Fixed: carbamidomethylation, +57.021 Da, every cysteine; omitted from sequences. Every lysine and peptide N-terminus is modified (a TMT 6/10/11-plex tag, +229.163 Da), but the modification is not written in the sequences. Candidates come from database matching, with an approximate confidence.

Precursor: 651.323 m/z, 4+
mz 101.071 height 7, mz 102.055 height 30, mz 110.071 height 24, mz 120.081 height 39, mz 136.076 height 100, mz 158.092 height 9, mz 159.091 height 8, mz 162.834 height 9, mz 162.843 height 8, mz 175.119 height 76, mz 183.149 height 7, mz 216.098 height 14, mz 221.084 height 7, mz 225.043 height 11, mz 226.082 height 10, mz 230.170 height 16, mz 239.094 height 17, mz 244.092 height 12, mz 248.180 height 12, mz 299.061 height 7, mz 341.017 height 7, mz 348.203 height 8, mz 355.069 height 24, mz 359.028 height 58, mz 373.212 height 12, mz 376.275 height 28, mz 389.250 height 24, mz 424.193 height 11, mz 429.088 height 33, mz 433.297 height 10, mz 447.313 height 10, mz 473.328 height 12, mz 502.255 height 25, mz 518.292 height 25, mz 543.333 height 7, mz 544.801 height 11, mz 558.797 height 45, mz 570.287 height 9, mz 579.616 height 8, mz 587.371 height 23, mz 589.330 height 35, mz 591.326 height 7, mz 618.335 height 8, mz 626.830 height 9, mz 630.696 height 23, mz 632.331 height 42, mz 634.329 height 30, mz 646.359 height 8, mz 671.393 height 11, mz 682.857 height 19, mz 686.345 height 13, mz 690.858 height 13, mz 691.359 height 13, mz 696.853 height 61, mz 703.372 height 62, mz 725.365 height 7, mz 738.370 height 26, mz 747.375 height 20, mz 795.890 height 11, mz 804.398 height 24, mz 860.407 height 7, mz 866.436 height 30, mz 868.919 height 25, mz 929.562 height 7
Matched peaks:
175.119 y1 +R
389.250 y3 +TL
518.292 y4 +E
589.330 y5 +A
703.372 y6 +N
866.436 y7 +Y
373.212 b4 2+
502.255 b6 2+ +EE
558.797 b7 2+ +I
632.331 b8 2+ +F
696.853 b9 2+ +E
747.375 b10 2+ +T
804.398 b11 2+ +N
868.919 b12 2+ +E
158.092 y1-NH3
686.345 y6-NH3
738.370 b10-H2O 2+
795.890 b11-NH3 2+
860.407 b12-NH3 2+
216.098 int(TN)
226.082 int(NE-H2O)
244.092 int(NE)
102.055 E immonium
120.081 F immonium
136.076 Y immonium
230.170 tag ion
Match: FRPDEEIFETNEYNAETLR
How sure: 0.99
Could also be: none
Calculated monoisotopic mass: 2601.2550 Da
Backbone bonds with an ion: 13 of 18
Protein: DNA gyrase subunit B (gyrB, A0A6P1ZNB8)
Neutral mass: 2601.263 Da
Residues the ladder does not order: F1-D4, T17-L18

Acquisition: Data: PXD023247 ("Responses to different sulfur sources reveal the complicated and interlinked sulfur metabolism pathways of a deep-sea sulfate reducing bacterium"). Sampled organism(s): Oceanidesulfovibrio marinus. Recorded for this sample: run type: fraction series; strain: CS1; material: cells. Digestion was done with trypsin. Tandem mass spectra were obtained on Q Exactive Plus by means of HCD fragmentation.